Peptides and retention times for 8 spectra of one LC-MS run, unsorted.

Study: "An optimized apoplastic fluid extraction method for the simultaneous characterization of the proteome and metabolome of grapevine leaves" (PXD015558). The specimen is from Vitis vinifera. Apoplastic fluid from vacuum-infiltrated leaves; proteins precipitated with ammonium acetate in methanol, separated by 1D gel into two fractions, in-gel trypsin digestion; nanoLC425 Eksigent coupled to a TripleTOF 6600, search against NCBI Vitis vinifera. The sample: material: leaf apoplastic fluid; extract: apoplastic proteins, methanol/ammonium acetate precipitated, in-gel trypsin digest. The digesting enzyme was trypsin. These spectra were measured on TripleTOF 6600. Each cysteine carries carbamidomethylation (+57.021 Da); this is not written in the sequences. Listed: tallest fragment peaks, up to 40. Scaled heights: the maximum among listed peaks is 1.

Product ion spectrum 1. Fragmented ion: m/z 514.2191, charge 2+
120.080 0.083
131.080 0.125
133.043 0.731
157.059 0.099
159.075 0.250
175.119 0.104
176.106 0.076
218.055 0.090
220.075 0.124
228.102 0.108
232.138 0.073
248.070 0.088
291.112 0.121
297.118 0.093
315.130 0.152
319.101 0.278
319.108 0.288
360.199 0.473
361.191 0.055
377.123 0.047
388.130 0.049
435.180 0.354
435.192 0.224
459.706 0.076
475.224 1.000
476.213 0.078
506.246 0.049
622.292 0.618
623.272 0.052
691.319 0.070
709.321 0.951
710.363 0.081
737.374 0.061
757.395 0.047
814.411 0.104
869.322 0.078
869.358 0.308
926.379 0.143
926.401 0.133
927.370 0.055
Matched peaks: y1 +R at 175.12, y2 +G at 232.14, y4 +GA at 360.20, y5 +D at 475.22, y6 +F at 622.29, y7 +S at 709.32, y8 +C at 869.36, y8²⁺ at 435.18, y9 +G at 926.38, b2 +TG at 159.08, b3 +C at 319.11, y7-H2O at 691.32, b4-H2O at 388.13, a2 at 131.08, a3 at 291.11, int. GC at 218.06, int. CS-CO at 220.08, int. CS at 248.07, immonium F at 120.08, immonium C(cam) at 133.04, y9 13C at 927.37
Matches: {"TGCSFDGAGR": 0.99}
RT: 17.6 min

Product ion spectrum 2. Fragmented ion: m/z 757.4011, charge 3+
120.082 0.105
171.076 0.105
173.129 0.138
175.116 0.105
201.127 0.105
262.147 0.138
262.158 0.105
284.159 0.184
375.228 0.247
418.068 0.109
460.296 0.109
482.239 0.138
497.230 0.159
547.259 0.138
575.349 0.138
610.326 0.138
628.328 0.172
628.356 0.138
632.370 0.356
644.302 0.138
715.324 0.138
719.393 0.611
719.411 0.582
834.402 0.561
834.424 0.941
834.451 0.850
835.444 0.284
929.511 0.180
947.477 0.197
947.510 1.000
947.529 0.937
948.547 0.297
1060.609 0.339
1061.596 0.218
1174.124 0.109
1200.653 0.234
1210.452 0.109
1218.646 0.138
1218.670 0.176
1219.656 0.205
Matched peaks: y1 +R at 175.12, y2 +S at 262.15, y3 +I at 375.23, y5 +TV at 575.35, y6 +G at 632.37, y7 +S at 719.41, y8 +D at 834.42, y9 +I at 947.51, y10 +I at 1060.61, y12 +GT at 1218.67, b2 +LS at 201.13, b6 at 547.26, y9-H2O at 929.51, y12-H2O at 1200.65, b3-H2O at 284.16, b7-H2O at 628.33, a2 at 173.13, immonium F at 120.08, y10 13C at 1061.60, y12 13C at 1219.66
Matches: {"LSTSASVFSTAGTIIDSGTVISR": 0.99}
RT: 56.8 min

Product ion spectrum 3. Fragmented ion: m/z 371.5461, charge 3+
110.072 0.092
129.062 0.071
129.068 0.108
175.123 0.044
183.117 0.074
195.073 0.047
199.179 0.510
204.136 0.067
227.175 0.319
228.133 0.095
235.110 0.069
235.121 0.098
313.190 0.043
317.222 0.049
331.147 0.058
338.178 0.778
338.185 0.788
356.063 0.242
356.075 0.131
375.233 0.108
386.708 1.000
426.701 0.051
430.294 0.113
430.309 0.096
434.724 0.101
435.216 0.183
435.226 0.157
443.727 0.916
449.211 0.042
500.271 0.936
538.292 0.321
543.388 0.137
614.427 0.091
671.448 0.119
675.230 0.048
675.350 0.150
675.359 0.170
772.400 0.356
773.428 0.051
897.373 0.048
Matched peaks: y1 +R at 175.12, y3 +LS at 375.23, y4 +Y at 538.29, y5 +H at 675.36, y5²⁺ at 338.19, y6 +P at 772.40, y6²⁺ at 386.71, y7²⁺ +N at 443.73, y8²⁺ +L at 500.27, b2 +IL at 227.18, y7-H2O²⁺ at 434.72, y7-NH3²⁺ at 435.22, a2 at 199.18, int. LN at 228.13, int. PH at 235.12, immonium H at 110.07
Matches: {"ILNPHYLSR": 0.99}
RT: 24.8 min

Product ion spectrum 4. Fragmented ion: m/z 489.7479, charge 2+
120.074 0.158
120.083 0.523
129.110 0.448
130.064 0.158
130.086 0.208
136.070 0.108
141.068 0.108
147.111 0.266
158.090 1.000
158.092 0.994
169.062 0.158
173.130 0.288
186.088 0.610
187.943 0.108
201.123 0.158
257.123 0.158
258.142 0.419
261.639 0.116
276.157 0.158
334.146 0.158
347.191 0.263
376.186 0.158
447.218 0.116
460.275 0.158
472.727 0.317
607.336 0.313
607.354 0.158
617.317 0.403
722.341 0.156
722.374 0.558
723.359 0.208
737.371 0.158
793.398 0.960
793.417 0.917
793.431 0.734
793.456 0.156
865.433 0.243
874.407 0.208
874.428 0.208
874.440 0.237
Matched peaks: y1 +K at 147.11, y2 +E at 276.16, y3 +A at 347.19, y4 +L at 460.28, y5 +F at 607.34, y6 +D at 722.37, y7 +A at 793.42, b2 +NA at 186.09, b3 +A at 257.12, y1-NH3 at 130.09, y2-H2O at 258.14, b2-NH3 at 169.06, a2 at 158.09, int. DFL at 376.19, int. ADFL at 447.22, immonium F at 120.08
Matches: {"NAADFLAEK": 0.99}
RT: 30.5 min

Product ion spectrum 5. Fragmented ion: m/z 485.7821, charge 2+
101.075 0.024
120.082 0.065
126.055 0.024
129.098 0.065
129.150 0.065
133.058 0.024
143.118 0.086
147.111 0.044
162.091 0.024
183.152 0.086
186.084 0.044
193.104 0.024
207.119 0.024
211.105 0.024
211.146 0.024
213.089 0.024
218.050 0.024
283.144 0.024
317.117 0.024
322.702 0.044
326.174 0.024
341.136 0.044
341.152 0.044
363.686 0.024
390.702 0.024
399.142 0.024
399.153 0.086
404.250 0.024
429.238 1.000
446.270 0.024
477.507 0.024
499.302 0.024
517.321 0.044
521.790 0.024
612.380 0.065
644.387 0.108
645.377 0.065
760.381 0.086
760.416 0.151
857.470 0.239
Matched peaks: y1 +K at 147.11, y4 +GSL at 404.25, y5 +I at 517.32, y6 +Q at 645.38, y7 +D at 760.42, y8 +P at 857.47, y8²⁺ at 429.24, b2 +IP at 211.15, b3 +D at 326.17, a2 at 183.15, int. PD at 213.09
Matches: {"IPDQIGSLK": 0.99}
RT: 29.6 min

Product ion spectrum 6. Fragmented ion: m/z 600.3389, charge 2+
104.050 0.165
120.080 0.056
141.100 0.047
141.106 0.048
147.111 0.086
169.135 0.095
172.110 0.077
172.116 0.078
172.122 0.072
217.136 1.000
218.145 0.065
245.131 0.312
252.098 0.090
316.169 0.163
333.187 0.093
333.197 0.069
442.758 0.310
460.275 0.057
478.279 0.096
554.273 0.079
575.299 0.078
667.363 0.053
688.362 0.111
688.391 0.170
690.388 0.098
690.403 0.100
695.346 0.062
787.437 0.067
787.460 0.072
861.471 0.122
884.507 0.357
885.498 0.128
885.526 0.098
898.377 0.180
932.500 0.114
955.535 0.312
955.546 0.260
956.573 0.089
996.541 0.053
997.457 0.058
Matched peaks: y1 +K at 147.11, y2 +A at 218.15, y4 +EL at 460.28, y5 +D at 575.30, y6 +I at 688.39, y7 +V at 787.46, y8 +P at 884.51, y8²⁺ at 442.76, y9 +A at 955.55, y9²⁺ at 478.28, b2 +MI at 245.13, b3 +A at 316.17, a2 at 217.14, int. PVIDE at 554.27, int. PVIDEL at 667.36, immonium M at 104.05, y8 13C at 885.50
Matches: {"MIAPVIDELAK": 0.99}
RT: 45.9 min

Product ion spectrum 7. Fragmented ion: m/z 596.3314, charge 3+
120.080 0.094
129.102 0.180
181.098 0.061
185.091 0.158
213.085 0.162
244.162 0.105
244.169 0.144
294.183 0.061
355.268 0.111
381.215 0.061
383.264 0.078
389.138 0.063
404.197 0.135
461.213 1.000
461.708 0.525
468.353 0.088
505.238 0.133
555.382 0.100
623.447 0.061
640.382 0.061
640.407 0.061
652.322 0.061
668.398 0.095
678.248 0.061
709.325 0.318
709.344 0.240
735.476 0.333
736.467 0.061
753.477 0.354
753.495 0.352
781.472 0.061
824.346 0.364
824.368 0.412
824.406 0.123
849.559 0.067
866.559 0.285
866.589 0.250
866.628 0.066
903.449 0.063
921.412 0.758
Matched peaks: y2 +PK at 244.16, y3 +C at 404.20, y4 +T at 505.24, y5 +F at 652.32, y6 +G at 709.33, y7 +D at 824.37, y8 +P at 921.41, y8²⁺ at 461.21, b3 +IKL at 355.27, b4 +I at 468.35, b5 +S at 555.38, b7 +PT at 753.50, b8 +L at 866.56, y1-H2O at 129.10, b7-H2O at 735.48, b7-NH3 at 736.47, b8-NH3 at 849.56, int. SP at 185.09, int. PD at 213.09, int. PDGFTC at 678.25, immonium F at 120.08, y8²⁺ 13C at 461.71
Matches: {"IKLISPTLPDGFTCPK": 0.99}
RT: 44.8 min

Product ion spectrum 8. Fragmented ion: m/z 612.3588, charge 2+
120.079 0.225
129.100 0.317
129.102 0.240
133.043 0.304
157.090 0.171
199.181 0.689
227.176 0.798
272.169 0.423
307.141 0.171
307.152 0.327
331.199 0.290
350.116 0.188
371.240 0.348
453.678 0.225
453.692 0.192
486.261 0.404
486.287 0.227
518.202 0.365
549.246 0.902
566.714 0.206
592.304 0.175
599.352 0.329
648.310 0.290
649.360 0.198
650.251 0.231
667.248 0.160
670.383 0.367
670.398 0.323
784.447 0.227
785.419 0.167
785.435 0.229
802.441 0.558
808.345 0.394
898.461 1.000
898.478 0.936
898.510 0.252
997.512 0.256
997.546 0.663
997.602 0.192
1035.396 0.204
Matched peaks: y2 +PR at 272.17, y3 +V at 371.24, y4 +D at 486.26, y5 +I at 599.35, y6 +A at 670.38, y7 +N at 784.45, y8 +N at 898.48, y9 +V at 997.55, b2 +LL at 227.18, a2 at 199.18
Matches: {"LLVNNAIDVPR": 0.99}
RT: 38.0 min